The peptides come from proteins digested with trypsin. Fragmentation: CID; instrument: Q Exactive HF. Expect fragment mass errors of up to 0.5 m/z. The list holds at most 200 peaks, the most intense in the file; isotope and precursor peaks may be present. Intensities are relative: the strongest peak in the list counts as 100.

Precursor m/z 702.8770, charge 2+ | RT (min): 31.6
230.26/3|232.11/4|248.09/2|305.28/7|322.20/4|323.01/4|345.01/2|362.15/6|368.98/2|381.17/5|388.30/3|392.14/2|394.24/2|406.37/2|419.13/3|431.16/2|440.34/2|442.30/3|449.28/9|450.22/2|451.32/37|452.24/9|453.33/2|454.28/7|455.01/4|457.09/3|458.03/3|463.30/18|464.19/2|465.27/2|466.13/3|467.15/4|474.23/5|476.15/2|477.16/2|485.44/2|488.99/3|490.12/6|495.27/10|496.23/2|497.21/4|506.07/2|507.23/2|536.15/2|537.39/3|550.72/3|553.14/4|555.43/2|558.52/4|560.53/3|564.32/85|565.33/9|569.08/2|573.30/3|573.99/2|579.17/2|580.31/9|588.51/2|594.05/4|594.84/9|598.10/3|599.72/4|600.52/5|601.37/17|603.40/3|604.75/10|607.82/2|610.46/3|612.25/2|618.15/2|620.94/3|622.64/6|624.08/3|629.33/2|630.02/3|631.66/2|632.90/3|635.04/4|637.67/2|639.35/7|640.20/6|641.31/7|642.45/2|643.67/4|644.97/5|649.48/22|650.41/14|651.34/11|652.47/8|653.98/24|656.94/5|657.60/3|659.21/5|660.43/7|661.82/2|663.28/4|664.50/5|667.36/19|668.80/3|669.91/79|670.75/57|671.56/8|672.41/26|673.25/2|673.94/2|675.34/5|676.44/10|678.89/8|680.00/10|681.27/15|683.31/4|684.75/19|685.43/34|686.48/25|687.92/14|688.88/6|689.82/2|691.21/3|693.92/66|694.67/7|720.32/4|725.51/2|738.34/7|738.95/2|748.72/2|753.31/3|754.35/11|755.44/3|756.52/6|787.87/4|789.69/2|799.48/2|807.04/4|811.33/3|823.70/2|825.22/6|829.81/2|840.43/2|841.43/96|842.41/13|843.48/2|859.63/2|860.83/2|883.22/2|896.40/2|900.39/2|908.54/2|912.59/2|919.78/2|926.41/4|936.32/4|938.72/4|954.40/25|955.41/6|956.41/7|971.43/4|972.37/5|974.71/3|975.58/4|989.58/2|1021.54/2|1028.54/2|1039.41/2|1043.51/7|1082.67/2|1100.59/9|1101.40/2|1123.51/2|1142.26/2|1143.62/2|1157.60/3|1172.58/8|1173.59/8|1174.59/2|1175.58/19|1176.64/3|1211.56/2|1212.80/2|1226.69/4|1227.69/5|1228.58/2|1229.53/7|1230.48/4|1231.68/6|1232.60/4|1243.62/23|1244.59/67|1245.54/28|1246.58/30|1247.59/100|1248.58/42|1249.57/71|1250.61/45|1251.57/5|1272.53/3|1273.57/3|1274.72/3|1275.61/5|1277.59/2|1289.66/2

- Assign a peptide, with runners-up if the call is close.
  (tmtpro)-GSDSSSEK(tmtpro) (0.99)

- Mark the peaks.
  y1 451.32
y2 580.31
y3 667.36
y4 754.35
y5 841.43
y7 1043.51
b1 362.15
b2 449.28
b3 564.32
b4 651.34
b5 738.34
b7 954.40
b5-H2O 720.32
parent-H2O²⁺ 693.92
b2 iso1 450.22
y1 iso1 452.24
b3 iso1 565.33
y4 iso1 755.44
y5 iso1 842.41
b7 iso1 955.41

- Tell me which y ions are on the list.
  y1, y2, y3, y4, y5 and y7.

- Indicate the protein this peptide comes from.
  Protein Aster-A (GRAMD1A, Q96CP6), residues 44 to 51.

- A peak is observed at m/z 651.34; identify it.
  The signal at m/z 651.34 is annotated b4: the first 4 residues (GSDS), charge 1+.